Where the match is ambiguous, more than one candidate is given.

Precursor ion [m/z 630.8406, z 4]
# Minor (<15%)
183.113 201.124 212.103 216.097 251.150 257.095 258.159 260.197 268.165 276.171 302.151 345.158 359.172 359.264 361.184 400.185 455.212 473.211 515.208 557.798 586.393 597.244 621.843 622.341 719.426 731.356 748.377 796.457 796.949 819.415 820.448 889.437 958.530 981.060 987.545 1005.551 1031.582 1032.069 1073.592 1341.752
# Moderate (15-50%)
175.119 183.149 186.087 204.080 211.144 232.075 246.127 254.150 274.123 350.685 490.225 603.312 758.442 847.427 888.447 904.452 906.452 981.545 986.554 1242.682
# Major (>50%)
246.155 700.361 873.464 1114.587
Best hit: LC[Carbamidomethyl]ANTGAQLHLVKPLGFPLEDAR (prob. 99%)
Modifications: carbamidomethylation on C2; Formula: C112H182N32O32S; Matched intensity: 62%; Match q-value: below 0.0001; Protein: tRNA (cytidine(34)-2'-O)-methyltransferase (yibK, Q1LRT3); Residues: 21-43
Fragment assignments:
- 246.155: y2
- 700.361: y6
- 1114.587: y10
- 904.452: y8
- 274.123: b2
- 183.149: int. PL-CO
- 350.685: y6++
- 204.080: int. C[Carbamidomethyl]A-CO
- 186.087: int. AN
- 175.119: y1
- 1242.682: y11
- 232.075: int. C[Carbamidomethyl]A
- 603.312: y5
- 490.225: y4
- 847.427: y7
- 246.127: a2
- 211.144: int. PL
- 455.212: int. PLED
- 981.060: y18++
- 251.150: int. LH
- 268.165: int. PLG
- 1341.752: y12
- 1031.582: y19++
- 557.798: y10++
- 796.457: y14++
- 216.097: int. NT
- 345.158: b3
- 361.184: y3
- 302.151: int. GFP
- 621.843: y11++

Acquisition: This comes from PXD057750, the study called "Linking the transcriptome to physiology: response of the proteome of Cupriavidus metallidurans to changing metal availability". The sample under study is from Cupriavidus metallidurans CH34. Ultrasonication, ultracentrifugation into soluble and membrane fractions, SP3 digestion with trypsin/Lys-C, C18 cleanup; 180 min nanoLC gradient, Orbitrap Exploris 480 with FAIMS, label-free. Experimental condition: medium: Tris-buffered mineral salt medium with sodium gluconate. Protease used: trypsin. Tandem mass spectra were obtained on Orbitrap Exploris 480 by means of HCD fragmentation.